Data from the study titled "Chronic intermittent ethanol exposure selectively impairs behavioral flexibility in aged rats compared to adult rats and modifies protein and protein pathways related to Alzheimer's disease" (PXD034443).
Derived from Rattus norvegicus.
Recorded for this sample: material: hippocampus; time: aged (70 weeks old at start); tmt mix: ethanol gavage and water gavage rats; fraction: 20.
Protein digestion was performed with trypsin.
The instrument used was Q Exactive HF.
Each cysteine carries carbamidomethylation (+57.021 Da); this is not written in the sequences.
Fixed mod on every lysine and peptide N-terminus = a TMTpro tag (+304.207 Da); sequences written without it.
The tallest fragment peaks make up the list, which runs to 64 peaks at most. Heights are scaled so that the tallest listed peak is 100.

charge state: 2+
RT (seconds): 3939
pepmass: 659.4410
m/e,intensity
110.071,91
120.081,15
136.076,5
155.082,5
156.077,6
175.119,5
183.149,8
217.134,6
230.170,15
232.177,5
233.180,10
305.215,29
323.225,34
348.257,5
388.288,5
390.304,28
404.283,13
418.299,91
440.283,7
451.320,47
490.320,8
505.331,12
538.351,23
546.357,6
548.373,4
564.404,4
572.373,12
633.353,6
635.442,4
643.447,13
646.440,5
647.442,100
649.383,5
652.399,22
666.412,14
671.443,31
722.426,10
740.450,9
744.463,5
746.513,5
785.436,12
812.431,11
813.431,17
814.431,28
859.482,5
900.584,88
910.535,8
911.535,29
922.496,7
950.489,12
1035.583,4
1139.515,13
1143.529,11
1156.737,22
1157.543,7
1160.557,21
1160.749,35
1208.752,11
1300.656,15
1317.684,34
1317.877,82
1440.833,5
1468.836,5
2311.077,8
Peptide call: LPGVPVK (prob. 80%); or another sequence or form (prob. 20%)
Observed mass: 1316.867 Da
Matched peaks:
647.442 y3
418.299 b1
900.584 y6
1317.877 p
451.320 y1
671.443 b4
305.215 intact tag
390.304 a1
643.447 a4
572.373 b3
746.513 y4
Another precursor seems to contribute: VTFCHLPFQSK [z=3] - b2 505.331, y2 538.351, b3 652.399, y3 666.412, b4 812.431, y5 910.535